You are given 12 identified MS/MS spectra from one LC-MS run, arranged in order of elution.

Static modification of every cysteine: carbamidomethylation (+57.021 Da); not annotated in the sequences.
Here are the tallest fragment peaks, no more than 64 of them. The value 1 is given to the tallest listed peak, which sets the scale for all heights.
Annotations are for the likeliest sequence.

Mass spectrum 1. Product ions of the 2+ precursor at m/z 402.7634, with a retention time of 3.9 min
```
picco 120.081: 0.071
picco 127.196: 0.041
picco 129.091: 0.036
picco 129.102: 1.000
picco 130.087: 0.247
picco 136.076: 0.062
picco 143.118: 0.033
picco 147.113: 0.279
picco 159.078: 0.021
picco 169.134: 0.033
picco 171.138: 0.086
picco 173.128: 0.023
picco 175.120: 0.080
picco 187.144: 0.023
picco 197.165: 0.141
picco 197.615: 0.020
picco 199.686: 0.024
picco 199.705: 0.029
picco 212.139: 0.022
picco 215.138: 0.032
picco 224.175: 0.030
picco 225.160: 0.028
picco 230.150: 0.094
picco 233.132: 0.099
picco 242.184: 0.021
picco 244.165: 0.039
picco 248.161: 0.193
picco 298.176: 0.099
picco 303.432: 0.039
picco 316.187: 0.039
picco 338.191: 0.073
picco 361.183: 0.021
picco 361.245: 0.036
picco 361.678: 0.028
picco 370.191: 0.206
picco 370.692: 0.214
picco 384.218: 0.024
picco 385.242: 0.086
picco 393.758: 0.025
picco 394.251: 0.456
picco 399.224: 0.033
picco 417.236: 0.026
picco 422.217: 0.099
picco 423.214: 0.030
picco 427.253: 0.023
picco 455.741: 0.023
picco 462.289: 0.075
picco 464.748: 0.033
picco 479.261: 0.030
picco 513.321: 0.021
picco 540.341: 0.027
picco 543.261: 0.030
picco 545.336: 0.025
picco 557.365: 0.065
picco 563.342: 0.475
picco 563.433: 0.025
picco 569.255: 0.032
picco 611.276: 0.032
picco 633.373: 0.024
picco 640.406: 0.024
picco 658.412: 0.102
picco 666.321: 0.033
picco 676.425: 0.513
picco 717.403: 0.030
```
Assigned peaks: 147.113 y_1 +K; 248.161 y_2 +T; 361.245 y_3 +I; 462.289 y_4 +T; 563.342 y_5 +T; 676.425 y_6 +L; 242.184 b_2 +KL; 557.365 b_5 +TTI; 658.412 b_6 +T; 129.102 y_1-H2O; 130.087 y_1-NH3; 230.150 y_2-H2O; 545.336 y_5-H2O; 224.175 b_2-H2O; 225.160 b_2-NH3; 427.253 b_4-NH3; 540.341 b_5-NH3; 640.406 b_6-H2O; 393.758 precursor-H2O++; 394.251 precursor-NH3++; 187.144 LT-CO internal; 215.138 LT internal; 298.176 LTT-H2O internal; 316.187 LTT internal; 417.236 TTIT internal
Sequence: KLTTITK (prob. 99%)
Backbone bonds with an ion: 6 of 6
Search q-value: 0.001
Observed mass: 803.512 Da

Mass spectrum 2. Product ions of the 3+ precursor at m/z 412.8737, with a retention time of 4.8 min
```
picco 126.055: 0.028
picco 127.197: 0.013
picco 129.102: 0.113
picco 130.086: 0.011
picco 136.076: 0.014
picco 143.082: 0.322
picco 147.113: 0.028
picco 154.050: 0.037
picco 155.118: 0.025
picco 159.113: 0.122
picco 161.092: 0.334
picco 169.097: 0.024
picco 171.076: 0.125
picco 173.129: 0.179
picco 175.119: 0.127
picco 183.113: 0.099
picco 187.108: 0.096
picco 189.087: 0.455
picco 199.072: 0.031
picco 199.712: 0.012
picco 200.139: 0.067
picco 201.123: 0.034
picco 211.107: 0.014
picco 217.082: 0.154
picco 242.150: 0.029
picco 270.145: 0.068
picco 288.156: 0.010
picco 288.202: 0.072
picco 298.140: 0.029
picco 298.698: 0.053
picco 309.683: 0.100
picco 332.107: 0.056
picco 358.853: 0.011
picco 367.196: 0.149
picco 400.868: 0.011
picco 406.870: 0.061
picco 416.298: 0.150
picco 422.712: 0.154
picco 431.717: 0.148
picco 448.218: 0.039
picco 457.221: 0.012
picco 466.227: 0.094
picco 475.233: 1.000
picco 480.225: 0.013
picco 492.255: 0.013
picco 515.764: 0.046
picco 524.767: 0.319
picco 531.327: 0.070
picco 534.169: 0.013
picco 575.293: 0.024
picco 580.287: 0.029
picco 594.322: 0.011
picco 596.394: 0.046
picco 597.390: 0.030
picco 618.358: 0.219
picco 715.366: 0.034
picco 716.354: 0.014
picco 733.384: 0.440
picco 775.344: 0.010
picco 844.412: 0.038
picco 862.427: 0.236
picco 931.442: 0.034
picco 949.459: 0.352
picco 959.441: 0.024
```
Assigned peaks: 175.119 y_1 +R; 288.202 y_2 +I; 416.298 y_3 +K; 531.327 y_4 +D; 618.358 y_5 +S; 309.683 y_5++; 733.384 y_6 +D; 367.196 y_6++; 862.427 y_7 +E; 431.717 y_7++; 949.459 y_8 +S; 475.233 y_8++; 524.767 y_9++ +V; 575.293 y_10++ +T; 189.087 b_2 +ST; 288.156 b_3 +V; 200.139 y_3-NH3++; 716.354 y_6-NH3; 844.412 y_7-H2O; 422.712 y_7-H2O++; 931.442 y_8-H2O; 466.227 y_8-H2O++; 515.764 y_9-H2O++; 171.076 b_2-H2O; 270.145 b_3-H2O; 161.092 a_2; 406.870 precursor-H2O+++; 159.113 VS-CO internal; 169.097 VS-H2O internal; 173.129 TV-CO internal; 183.113 TV-H2O internal; 187.108 VS internal; 199.072 SE-H2O internal; 201.123 TV internal; 217.082 SE internal; 332.107 SED internal
Sequence: STVSEDSDKIR (prob. 99%)
Backbone bonds with an ion: 10 of 10
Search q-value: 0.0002
Observed mass: 1235.599 Da

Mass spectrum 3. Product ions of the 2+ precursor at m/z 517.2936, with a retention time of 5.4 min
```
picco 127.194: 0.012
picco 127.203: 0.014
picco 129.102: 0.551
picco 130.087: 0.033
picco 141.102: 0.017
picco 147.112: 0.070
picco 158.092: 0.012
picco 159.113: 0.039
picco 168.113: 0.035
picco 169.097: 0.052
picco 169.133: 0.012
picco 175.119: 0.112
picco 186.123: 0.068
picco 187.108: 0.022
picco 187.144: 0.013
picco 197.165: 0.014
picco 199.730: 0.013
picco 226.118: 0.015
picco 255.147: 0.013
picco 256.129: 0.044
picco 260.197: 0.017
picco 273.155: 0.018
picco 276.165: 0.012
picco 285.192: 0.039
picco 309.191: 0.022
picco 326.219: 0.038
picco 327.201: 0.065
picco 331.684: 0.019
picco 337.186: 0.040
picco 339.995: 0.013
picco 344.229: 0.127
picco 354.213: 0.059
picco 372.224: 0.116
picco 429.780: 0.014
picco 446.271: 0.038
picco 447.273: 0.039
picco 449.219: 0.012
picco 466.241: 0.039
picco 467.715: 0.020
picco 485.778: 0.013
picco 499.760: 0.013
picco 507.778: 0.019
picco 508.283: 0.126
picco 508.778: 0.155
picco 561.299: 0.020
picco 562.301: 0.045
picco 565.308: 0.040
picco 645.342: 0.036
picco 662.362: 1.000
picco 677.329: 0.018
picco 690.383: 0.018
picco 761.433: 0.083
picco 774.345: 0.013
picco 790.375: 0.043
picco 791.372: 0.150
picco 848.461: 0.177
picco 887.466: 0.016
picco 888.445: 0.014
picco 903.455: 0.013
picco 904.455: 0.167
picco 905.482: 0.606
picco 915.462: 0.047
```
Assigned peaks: 175.119 y_1 +R; 466.241 y_3 +YQ; 565.308 y_4 +V; 662.362 y_5 +P; 331.684 y_5++; 761.433 y_6 +V; 848.461 y_7 +S; 905.482 y_8 +G; 186.123 b_2 +KG; 273.155 b_3 +S; 372.224 b_4 +V; 158.092 y_1-NH3; 887.466 y_8-H2O; 168.113 b_2-H2O; 169.097 b_2-NH3; 255.147 b_3-H2O; 256.129 b_3-NH3; 354.213 b_4-H2O; 276.165 b_6-NH3++; 344.229 a_4; 508.283 precursor-H2O++; 508.778 precursor-NH3++; 159.113 SV-CO internal; 187.108 SV internal
Sequence: KGSVPVYQR (prob. 99%)
Backbone bonds with an ion: 7 of 8
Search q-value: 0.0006
Observed mass: 1032.573 Da

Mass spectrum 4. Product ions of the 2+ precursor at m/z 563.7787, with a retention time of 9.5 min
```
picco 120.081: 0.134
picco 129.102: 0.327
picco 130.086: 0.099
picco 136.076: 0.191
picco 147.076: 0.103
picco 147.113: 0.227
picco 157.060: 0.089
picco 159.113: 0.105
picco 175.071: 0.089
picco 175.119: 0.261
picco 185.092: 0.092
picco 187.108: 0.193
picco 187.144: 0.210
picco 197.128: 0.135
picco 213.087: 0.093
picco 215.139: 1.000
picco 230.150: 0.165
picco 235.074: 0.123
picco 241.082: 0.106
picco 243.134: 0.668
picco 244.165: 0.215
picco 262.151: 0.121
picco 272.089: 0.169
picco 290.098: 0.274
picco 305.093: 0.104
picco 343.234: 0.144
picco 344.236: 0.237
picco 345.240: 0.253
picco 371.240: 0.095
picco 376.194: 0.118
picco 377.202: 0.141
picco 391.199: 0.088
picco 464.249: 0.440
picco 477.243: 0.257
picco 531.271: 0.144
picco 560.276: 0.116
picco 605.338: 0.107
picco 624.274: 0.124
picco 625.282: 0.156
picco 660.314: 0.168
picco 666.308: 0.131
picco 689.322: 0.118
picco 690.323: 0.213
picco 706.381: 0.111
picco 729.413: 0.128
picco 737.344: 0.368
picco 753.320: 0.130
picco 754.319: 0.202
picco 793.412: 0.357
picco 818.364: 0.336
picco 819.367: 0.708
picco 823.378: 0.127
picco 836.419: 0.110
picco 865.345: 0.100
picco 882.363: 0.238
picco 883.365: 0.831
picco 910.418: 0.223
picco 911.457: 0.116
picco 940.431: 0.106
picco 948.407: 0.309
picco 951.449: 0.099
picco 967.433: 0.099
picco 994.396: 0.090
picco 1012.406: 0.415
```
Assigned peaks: 147.113 y_1 +K; 244.165 y_2 +P; 391.199 y_3 +M[Oxidation]; 605.338 y_5 +TL; 706.381 y_6 +T; 793.412 y_7 +S; 187.108 b_2 +VS; 129.102 y_1-H2O; 130.086 y_1-NH3; 729.413 y_7-CH4SO; 159.113 a_2
Sequence: VSM[Oxidation]STTLM[Oxidation]PK (prob. 90%)
Backbone bonds with an ion: 7 of 9
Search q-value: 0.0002
Observed mass: 1125.543 Da

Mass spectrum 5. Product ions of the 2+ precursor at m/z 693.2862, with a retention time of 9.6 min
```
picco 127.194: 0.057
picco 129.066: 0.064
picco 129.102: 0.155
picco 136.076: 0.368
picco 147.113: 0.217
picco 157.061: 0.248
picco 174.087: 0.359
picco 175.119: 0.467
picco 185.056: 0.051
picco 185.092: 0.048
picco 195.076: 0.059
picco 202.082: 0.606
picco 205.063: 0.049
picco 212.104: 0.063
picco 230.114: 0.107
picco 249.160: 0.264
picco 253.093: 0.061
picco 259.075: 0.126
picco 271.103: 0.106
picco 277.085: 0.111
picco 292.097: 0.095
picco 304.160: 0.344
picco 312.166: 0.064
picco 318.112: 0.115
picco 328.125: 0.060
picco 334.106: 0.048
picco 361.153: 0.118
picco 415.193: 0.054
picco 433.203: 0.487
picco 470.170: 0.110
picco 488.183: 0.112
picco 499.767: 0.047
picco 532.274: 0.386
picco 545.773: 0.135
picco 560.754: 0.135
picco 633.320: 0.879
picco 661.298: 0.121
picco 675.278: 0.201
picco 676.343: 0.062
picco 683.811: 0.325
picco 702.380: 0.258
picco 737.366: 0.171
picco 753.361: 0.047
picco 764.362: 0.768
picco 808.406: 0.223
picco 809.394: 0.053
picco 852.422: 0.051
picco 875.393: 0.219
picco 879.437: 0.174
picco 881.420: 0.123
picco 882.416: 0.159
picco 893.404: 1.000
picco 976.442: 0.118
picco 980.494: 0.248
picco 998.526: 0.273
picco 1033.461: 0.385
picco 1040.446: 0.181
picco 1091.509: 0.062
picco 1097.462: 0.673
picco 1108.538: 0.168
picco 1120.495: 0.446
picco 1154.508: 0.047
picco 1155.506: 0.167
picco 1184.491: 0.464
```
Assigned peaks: 175.119 y_1 +R; 304.160 y_2 +E; 433.203 y_3 +E; 532.274 y_4 +V; 633.320 y_5 +T; 764.362 y_6 +M; 893.404 y_7 +E; 1040.446 y_8 +M[Oxidation]; 1097.462 y_9 +G; 1184.491 y_10 +S; 202.082 b_2 +NS; 415.193 y_3-H2O; 875.393 y_7-H2O; 976.442 y_8-CH4SO; 1033.461 y_9-CH4SO; 1120.495 y_10-CH4SO; 185.056 b_2-NH3; 271.103 b_3-H2O; 328.125 b_4-H2O; 174.087 a_2; 205.063 GM[Oxidation] internal; 259.075 M[Oxidation]E-H2O internal; 277.085 M[Oxidation]E internal; 292.097 SGM[Oxidation] internal; 334.106 GM[Oxidation]E internal
Sequence: NSSGM[Oxidation]EMTVEER (prob. 99%)
Backbone bonds with an ion: 10 of 11
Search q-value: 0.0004
Observed mass: 1384.558 Da

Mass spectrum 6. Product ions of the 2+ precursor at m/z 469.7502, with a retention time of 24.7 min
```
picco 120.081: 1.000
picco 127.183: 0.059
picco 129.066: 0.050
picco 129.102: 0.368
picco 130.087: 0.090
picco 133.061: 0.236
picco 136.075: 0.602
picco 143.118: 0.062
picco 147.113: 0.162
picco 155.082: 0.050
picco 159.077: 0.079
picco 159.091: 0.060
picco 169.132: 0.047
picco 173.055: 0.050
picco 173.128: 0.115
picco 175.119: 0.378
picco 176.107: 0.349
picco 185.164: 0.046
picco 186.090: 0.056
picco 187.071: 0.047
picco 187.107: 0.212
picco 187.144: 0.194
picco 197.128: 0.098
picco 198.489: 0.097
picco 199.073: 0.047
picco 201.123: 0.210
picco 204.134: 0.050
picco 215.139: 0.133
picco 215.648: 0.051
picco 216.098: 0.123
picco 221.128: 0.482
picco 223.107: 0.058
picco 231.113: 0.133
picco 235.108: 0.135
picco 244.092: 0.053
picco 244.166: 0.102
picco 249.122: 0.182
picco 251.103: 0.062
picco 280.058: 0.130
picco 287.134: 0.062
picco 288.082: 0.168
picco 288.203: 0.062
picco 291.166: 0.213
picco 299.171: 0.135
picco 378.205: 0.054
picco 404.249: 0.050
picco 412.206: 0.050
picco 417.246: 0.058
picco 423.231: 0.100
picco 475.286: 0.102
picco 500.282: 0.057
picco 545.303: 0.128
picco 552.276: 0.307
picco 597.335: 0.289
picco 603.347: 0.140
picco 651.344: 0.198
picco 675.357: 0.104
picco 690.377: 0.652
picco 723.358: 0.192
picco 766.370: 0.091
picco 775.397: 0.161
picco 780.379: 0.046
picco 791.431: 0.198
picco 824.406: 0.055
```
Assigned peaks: 147.113 y_1 +K; 204.134 y_2 +G; 291.166 y_3 +S; 404.249 y_4 +I; 475.286 y_5 +A; 603.347 y_7 +GA; 690.377 y_8 +S; 791.431 y_9 +T; 249.122 b_2 +FT; 129.102 y_1-H2O; 130.087 y_1-NH3; 187.107 y_2-NH3; 231.113 b_2-H2O; 221.128 a_2; 216.098 SGA internal; 287.134 SGAA internal; 120.081 F immonium
Sequence: FTSGAAISGK (prob. 99%)
Backbone bonds with an ion: 8 of 9
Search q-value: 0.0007
Observed mass: 937.486 Da

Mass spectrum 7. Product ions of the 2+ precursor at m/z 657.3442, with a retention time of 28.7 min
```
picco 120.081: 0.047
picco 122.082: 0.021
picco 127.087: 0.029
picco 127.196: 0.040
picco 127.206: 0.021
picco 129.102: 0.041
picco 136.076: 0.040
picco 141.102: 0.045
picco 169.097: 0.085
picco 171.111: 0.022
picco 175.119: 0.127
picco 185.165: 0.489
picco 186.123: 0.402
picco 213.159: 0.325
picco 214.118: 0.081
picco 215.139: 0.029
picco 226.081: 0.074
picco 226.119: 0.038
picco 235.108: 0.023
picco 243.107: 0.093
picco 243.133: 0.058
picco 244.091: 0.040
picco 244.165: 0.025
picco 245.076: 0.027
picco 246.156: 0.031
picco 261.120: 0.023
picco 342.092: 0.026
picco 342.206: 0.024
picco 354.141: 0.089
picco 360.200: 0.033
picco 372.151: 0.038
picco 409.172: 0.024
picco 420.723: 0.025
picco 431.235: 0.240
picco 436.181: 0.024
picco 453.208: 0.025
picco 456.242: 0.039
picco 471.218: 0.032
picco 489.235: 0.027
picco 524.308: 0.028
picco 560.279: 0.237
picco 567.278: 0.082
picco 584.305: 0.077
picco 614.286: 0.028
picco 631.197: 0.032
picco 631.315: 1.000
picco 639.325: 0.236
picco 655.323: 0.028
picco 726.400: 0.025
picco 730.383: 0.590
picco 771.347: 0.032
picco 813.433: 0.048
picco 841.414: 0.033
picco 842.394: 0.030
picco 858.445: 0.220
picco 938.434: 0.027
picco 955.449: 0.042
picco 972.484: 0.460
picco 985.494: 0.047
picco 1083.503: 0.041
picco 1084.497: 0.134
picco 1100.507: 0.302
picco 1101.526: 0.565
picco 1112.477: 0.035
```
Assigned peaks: 175.119 y_1 +R; 246.156 y_2 +A; 360.200 y_3 +N; 431.235 y_4 +A; 560.279 y_5 +E; 631.315 y_6 +A; 730.383 y_7 +V; 858.445 y_8 +Q; 972.484 y_9 +N; 1101.526 y_10 +E; 213.159 b_2 +VL; 342.206 b_3 +E; 456.242 b_4 +N; 584.305 b_5 +Q; 614.286 y_6-NH3; 841.414 y_8-NH3; 420.723 y_8-H2O++; 1084.497 y_10-NH3; 567.278 b_5-NH3; 185.165 a_2; 171.111 VA internal; 215.139 LE-CO internal; 226.081 EN-H2O internal; 243.107 NQ internal; 243.133 LE internal; 244.091 EN internal; 354.141 ENQ-H2O internal; 372.151 ENQ internal; 471.218 ENQV internal
Sequence: VLENQVAEANAR (prob. 99%)
Backbone bonds with an ion: 10 of 11
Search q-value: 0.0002
Observed mass: 1312.674 Da

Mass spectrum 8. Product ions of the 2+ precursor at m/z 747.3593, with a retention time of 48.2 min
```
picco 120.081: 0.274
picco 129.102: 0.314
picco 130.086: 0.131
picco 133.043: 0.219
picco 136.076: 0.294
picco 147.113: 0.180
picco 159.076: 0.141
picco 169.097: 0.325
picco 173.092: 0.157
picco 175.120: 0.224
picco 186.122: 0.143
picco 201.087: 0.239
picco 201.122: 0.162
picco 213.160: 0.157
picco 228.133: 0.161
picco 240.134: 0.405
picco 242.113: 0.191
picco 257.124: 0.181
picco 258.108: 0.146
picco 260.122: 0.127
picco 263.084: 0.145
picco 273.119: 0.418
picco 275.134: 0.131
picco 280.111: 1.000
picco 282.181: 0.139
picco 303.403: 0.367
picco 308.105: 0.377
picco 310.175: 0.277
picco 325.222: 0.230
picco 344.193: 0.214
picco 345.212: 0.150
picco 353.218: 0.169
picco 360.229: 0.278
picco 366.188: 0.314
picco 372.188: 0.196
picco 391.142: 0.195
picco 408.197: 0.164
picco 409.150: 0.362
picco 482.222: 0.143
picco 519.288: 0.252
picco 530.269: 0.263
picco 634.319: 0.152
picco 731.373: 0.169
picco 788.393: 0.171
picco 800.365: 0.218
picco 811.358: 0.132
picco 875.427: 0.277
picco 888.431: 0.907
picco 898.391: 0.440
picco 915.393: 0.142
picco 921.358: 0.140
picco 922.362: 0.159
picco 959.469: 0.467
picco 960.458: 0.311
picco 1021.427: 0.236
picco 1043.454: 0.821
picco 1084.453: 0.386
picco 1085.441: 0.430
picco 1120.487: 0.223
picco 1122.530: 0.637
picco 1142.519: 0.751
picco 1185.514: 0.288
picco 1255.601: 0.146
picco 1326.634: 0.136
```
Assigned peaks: 175.120 y_1 +R; 530.269 y_5; 888.431 y_8 +PFN; 959.469 y_9 +A; 1122.530 y_10 +Y; 159.076 b_2 +SA; 273.119 b_3 +N; 372.188 b_4 +V; 344.193 a_4; 120.081 F immonium; 136.076 Y immonium
Sequence: SANVYAPFNGPNSR (prob. 99%)
Backbone bonds with an ion: 7 of 13
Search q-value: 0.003
Observed mass: 1492.704 Da

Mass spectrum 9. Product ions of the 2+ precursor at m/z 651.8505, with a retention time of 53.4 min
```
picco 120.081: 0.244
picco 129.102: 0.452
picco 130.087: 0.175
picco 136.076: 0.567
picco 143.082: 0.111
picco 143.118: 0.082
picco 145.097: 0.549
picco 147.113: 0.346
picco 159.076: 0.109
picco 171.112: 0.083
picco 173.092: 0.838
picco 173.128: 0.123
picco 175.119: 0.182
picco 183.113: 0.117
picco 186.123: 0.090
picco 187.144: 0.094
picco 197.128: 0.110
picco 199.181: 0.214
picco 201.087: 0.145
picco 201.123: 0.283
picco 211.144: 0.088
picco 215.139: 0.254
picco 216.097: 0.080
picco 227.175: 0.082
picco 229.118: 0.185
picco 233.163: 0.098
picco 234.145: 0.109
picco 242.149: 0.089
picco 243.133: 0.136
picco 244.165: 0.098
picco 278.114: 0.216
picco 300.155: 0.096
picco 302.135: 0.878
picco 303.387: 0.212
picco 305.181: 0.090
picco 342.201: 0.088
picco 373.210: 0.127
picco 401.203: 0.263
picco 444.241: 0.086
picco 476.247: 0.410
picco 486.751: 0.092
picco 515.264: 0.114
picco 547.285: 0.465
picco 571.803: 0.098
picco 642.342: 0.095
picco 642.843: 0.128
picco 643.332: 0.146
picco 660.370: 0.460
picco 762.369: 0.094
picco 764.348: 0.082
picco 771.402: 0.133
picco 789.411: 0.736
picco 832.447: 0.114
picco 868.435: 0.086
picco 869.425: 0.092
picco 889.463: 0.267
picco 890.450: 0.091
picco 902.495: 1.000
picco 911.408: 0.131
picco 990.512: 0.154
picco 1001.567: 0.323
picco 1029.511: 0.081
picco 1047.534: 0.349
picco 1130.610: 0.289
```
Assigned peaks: 147.113 y_1 +K; 832.447 y_8; 889.463 y_9 +G; 990.512 y_10 +T; 1047.534 y_11 +G; 143.082 b_2 +AA; 129.102 y_1-H2O; 130.087 y_1-NH3; 486.751 y_10-H2O++; 515.264 y_11-H2O++; 571.803 y_12-H2O++; 642.843 precursor-H2O++; 643.332 precursor-NH3++
Sequence: AALGTGGSLEDAIK (prob. 90%)
Backbone bonds with an ion: 6 of 13
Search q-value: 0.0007
Observed mass: 1301.686 Da

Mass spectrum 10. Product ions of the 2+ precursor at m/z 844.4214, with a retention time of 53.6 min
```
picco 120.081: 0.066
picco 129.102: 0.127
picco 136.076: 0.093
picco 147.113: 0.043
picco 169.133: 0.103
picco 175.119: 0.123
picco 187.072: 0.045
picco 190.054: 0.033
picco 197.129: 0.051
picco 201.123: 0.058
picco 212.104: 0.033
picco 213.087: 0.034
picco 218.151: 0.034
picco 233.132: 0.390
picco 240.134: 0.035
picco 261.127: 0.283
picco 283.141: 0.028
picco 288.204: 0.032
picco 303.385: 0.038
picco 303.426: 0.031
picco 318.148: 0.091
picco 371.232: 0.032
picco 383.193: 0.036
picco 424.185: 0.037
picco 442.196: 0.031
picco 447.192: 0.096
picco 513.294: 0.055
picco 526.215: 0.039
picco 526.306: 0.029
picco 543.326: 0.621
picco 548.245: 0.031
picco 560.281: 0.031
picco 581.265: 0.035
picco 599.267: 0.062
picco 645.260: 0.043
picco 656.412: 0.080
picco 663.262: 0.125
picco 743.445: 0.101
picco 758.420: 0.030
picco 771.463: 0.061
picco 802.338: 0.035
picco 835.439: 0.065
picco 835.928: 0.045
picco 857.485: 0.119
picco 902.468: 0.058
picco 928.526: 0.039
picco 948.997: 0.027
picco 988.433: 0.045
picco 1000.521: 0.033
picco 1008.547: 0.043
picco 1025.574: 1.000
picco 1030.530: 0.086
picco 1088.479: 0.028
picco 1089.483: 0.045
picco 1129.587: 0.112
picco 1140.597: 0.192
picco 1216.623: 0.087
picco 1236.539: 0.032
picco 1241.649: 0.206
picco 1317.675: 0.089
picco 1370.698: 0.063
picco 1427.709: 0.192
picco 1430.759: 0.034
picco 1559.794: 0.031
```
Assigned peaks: 175.119 y_1 +R; 288.204 y_2 +I; 543.326 y_5 +PGT; 656.412 y_6 +L; 743.445 y_7 +S; 857.485 y_8 +N; 928.526 y_9 +A; 1025.574 y_10 +P; 513.294 y_10++; 1140.597 y_11 +D; 1241.649 y_12 +T; 1370.698 y_13 +E; 1427.709 y_14 +G; 261.127 b_2 +M[Oxidation]L; 318.148 b_3 +G; 447.192 b_4 +E; 548.245 b_5 +T; 663.262 b_6 +D; 526.306 y_5-NH3; 1008.547 y_10-NH3; 197.129 b_2-CH4SO; 383.193 b_4-CH4SO; 599.267 b_6-CH4SO; 645.260 b_6-H2O; 233.132 a_2; 187.072 GE internal; 201.123 SL internal; 213.087 DP internal; 283.141 PAN internal
Sequence: M[Oxidation]LGETDPANSLPGTIR (prob. 99%)
Backbone bonds with an ion: 12 of 15
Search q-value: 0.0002
Protein: Nucleoside diphosphate kinase (NME2, A0A2B4S4Y9)
Residues: 170-185
Observed mass: 1686.828 Da

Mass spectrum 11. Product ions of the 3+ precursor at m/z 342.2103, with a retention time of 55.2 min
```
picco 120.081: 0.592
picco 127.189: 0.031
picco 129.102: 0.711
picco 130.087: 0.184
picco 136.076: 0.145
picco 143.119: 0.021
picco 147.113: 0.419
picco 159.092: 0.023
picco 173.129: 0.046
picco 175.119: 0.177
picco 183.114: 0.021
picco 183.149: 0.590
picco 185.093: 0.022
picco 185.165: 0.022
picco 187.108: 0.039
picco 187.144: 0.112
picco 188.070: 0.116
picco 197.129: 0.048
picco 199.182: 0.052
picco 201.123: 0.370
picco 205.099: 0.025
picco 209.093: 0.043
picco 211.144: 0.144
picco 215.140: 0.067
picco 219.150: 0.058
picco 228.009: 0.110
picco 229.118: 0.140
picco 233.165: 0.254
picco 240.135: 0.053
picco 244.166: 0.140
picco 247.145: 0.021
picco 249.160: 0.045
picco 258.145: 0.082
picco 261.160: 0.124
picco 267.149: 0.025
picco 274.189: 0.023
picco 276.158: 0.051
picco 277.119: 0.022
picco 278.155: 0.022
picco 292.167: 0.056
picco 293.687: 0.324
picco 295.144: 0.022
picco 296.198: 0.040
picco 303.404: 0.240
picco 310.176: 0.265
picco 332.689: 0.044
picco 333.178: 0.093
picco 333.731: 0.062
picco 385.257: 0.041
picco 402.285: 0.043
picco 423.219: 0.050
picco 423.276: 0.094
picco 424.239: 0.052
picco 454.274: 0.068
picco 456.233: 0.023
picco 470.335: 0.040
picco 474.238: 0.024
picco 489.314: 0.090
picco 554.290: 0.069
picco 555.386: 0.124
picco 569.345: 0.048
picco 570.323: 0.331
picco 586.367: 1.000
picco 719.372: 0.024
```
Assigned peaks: 175.119 y_1 +R; 274.189 y_2 +V; 402.285 y_3 +K; 489.314 y_4 +S; 586.367 y_5 +P; 293.687 y_5++; 229.118 b_2 +VE; 385.257 y_3-NH3; 569.345 y_5-NH3; 454.274 y_8-H2O++; 201.123 a_2
Sequence: VEPIPSKVR (prob. 99%)
Backbone bonds with an ion: 6 of 8
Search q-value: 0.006
Observed mass: 1023.609 Da

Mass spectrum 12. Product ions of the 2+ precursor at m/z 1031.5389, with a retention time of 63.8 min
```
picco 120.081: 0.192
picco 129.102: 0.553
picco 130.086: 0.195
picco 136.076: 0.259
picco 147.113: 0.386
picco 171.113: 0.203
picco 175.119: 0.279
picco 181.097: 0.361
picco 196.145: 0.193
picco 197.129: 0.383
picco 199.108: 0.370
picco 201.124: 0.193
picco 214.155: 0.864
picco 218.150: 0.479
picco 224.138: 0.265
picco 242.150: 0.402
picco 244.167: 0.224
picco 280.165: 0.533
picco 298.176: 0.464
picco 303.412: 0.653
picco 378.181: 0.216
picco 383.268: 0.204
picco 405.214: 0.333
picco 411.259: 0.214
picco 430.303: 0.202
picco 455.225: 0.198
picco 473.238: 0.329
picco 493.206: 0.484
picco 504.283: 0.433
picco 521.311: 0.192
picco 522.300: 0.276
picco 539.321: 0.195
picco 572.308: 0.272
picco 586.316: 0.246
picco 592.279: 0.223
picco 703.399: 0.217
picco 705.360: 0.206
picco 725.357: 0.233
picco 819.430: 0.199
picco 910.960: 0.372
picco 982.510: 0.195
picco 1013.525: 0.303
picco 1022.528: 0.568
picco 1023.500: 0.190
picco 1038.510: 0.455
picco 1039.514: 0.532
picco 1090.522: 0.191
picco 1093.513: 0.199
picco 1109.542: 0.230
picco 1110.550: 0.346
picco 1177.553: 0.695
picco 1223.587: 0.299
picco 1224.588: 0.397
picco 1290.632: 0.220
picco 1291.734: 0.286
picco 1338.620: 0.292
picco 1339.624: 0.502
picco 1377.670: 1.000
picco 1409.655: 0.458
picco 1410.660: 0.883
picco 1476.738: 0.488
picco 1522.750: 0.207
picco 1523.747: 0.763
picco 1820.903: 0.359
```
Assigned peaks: 147.113 y_1 +K; 218.150 y_2 +A; 378.181 y_3 +C; 493.206 y_4 +D; 592.279 y_5 +V; 705.360 y_6 +L; 1090.522 y_9 +EQQ; 1177.553 y_10 +S; 1290.632 y_11 +L; 1377.670 y_12 +S; 1476.738 y_13 +V; 201.124 b_2 +IS; 473.238 b_5 +SGQ; 586.316 b_6 +L; 129.102 y_1-H2O; 130.086 y_1-NH3; 455.225 b_5-H2O; 1022.528 precursor-H2O++
Sequence: ISSGQLVSLSEQQLVDCAK (prob. 90%)
Backbone bonds with an ion: 13 of 18
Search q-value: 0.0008
Observed mass: 2061.063 Da
Another precursor seems to contribute: QLPTVIADNAGYDSADLVAK (2+), giving 242.150 b_2; 430.303 y_4; 539.321 b_5; 703.399 y_7; 1038.510 y_10; 1109.542 y_11; 1223.587 y_12; 1338.620 y_13; 1409.655 y_14; 1522.750 y_15

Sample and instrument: Digested with trypsin. Precursor fragmentation: HCD.